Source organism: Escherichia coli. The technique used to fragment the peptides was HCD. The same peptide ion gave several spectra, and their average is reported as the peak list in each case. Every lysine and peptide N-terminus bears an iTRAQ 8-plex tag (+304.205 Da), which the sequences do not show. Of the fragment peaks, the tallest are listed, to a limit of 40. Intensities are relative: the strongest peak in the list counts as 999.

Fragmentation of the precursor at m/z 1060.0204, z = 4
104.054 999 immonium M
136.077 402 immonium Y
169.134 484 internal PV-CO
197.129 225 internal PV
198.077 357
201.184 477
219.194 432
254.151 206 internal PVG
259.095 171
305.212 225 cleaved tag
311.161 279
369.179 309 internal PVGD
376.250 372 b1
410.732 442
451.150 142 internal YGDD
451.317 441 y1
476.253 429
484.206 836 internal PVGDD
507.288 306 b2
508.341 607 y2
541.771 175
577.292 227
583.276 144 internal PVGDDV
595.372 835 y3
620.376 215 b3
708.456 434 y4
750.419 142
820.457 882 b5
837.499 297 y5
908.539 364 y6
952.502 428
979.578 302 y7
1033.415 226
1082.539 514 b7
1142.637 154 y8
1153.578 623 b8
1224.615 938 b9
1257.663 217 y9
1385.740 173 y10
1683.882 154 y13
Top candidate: AMLEAMMAAPVGDDVYGDDPTVNALQDYAAELSGK [99%]
Modifications: only the fixed ones | Monoisotopic mass: 4236.0526 Da | Backbone bonds with an ion: 18 of 34 | Source protein: Low specificity L-threonine aldolase (ltaE, P75823)